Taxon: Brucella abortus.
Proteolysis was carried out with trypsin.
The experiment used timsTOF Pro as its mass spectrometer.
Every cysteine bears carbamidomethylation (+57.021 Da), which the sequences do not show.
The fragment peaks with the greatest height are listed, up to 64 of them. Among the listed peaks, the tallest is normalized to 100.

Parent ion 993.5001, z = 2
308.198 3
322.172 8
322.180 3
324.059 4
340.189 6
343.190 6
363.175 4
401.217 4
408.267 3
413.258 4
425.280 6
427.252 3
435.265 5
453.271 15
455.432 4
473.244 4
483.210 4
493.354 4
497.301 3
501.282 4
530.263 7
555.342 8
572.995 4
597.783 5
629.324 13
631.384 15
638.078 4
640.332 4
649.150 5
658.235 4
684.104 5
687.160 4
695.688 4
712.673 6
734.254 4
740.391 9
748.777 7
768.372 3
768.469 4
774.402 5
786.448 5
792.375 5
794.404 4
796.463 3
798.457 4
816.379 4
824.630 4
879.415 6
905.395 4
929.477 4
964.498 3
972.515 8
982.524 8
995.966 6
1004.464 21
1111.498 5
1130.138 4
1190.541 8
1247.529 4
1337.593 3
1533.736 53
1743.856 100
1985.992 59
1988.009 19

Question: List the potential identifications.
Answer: {"ELPLPVFGEPDYPEDIR": "99%"}

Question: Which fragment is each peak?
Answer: 308.198 int. PLP | 322.180 b3-H2O | 340.189 b3 | 401.217 int. PVFG | 435.265 b4-H2O | 453.271 b4 | 530.263 int. PVFGE | 629.324 y5 | 631.384 b6-H2O | 768.469 a7 | 792.375 y6 | 796.463 b7 | 964.498 b9-H2O | 982.524 b9 | 1004.464 y8 | 1190.541 y10 | 1337.593 y11 | 1533.736 y13 | 1743.856 y15 | 1985.992 precursor

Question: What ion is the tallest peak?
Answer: The peak at m/z 1743.856 belongs to y15, i.e. the last 15 residues (PLPVFGEPDYPEDIR), charge 1+.

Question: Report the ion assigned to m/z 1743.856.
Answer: Ion: y15. m/z: 1743.856. Corresponds to the last 15 residues (PLPVFGEPDYPEDIR), charge 1+.

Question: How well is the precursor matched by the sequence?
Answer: With a calculated m/z of 993.4964, the error comes to +3.7 ppm.

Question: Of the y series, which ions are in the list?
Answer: y5, y6, y8, y10, y11, y13 and y15.